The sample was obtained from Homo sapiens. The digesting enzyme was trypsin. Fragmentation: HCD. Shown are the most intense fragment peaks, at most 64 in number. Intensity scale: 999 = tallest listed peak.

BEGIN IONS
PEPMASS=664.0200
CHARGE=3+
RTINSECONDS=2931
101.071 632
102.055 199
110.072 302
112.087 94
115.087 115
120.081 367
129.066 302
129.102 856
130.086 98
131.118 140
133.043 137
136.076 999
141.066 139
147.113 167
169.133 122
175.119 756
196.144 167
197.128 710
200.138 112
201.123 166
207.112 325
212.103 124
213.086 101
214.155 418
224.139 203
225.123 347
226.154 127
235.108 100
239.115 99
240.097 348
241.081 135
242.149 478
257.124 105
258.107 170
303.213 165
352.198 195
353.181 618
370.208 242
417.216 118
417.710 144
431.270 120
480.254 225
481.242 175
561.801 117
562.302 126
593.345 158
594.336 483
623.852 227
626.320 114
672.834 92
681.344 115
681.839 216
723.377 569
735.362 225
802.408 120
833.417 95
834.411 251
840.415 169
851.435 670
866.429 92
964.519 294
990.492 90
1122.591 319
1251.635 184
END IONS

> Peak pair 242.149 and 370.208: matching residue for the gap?
The observed gap, 128.059, agrees with the residue mass of glutamine (Q), 128.059.

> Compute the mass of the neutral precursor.
1989.038 Da, where the mass equals 3 times (m/z − 1.00728).

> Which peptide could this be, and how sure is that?
QLQQLQEGTLQEYQKR [0.99]

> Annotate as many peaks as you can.
175.119 [y_1 +R], 303.213 [y_2 +K], 431.270 [y_3 +Q], 594.336 [y_4 +Y], 723.377 [y_5 +E], 851.435 [y_6 +Q], 964.519 [y_7 +L], 1122.591 [y_9 +GT], 561.801 [y_9 2+], 1251.635 [y_10 +E], 626.320 [y_10 2+], 242.149 [b_2 +QL], 370.208 [b_3 +Q], 834.411 [y_6-NH3], 417.216 [y_6-H2O 2+], 417.710 [y_6-NH3 2+], 681.344 [y_11-H2O 2+], 681.839 [y_11-NH3 2+], 802.408 [y_13-NH3 2+], 866.429 [y_14-NH3 2+], 224.139 [b_2-H2O], 225.123 [b_2-NH3], 352.198 [b_3-H2O], 353.181 [b_3-NH3], 480.254 [b_4-H2O], 481.242 [b_4-NH3], 593.345 [b_5-H2O], 101.071 [a_1], 214.155 [a_2], 240.097 [int. QE-H2O], 257.124 [int. QQ], 258.107 [int. QE], 102.055 [imm(E)], 112.087 [imm(R-NH3)], 136.076 [imm(Y)], 562.302 [y_9 2+ iso1]

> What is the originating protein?
Sin3 histone deacetylase corepressor complex component SDS3 (SUDS3, Q9H7L9), residues 83 to 98.

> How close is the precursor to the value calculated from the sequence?
Error +5.1 ppm vs. calculated m/z 664.0166.

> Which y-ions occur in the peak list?
y1, y2, y3, y4, y5, y6, y7, y9 and y10.

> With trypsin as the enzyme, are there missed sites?
1 skipped, after K15.